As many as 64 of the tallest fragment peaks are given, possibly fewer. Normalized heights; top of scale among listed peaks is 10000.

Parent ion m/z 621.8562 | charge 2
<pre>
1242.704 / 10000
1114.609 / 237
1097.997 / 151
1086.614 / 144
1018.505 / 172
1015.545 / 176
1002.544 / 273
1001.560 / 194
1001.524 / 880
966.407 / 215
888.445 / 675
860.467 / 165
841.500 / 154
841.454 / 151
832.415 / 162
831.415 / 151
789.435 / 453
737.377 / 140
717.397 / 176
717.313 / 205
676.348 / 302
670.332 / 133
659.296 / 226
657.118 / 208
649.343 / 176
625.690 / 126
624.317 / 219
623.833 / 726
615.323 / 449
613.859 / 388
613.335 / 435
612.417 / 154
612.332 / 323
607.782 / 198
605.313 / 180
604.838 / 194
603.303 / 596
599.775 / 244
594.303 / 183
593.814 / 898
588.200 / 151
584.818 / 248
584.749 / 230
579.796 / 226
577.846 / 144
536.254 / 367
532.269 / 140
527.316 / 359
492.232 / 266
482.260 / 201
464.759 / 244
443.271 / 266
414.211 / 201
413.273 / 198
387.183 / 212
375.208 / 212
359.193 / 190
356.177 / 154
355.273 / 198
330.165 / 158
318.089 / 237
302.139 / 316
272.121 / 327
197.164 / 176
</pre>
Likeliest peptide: KLLGDLAQQEK
Certainty: fairly high
Modified residues: none | Elemental formula: C54H95N15O18 | Monoisotopic mass: 1241.6980 Da | Intensity explained: 53% | Bond coverage: 7 of 10 | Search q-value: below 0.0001 | Protein's organism: Brucella abortus
Marked peaks:
532.269	y4
603.303	y5
831.415	y7
888.445	y8
1001.524	y9
1114.609	y10
355.273	b3
527.316	b5
387.183	y3-17
613.335	p-17^2
1242.704	p
832.415	y7 M+1

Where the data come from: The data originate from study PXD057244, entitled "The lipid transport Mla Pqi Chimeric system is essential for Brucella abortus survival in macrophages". Origin (species): Brucella abortus. The sample: material: cell lysate; extract: Strep-tag affinity pull-down of MpcA (MagStrep XT beads). Protein digestion was performed with trypsin. Source instrument: timsTOF Pro.